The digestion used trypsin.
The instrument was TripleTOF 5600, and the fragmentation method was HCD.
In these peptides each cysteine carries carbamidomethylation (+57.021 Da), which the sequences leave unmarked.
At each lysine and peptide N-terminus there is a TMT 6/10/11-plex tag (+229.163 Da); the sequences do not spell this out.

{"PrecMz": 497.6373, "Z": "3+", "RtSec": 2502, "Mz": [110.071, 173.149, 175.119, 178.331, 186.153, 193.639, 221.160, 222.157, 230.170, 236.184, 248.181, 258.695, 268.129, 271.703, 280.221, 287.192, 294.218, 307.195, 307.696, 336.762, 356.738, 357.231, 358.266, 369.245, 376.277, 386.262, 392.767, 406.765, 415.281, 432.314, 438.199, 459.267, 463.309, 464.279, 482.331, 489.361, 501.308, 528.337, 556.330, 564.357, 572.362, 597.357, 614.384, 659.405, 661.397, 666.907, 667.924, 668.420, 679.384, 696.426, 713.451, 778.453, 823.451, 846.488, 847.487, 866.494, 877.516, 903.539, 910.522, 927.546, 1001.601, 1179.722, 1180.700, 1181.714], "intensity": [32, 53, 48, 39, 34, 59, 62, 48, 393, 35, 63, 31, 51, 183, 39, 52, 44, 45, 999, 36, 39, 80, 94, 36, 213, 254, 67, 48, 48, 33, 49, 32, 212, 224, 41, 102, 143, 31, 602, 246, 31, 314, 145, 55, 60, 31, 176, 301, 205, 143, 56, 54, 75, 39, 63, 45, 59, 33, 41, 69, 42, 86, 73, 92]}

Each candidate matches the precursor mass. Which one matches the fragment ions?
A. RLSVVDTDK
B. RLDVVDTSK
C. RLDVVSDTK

B - RLDVVDTSK. Per candidate, the matched b and y ions number 3 for A, 14 for B and 10 for C.

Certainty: 0.99
Peak labels: 193.639 is b1++, 230.170 is cleaved tag, 307.696 is b3++, 357.231 is b4++, 358.266 is y1-H2O, 376.277 is y1, 406.765 is b5++, 463.309 is y2, 464.279 is b6++, 482.331 is b2-NH3, 564.357 is y3, 597.357 is b3-NH3, 614.384 is b3, 679.384 is y4, 696.426 is b4-NH3, 713.451 is b4, 778.453 is y5, 877.516 is y6, 910.522 is b6-NH3, 927.546 is b6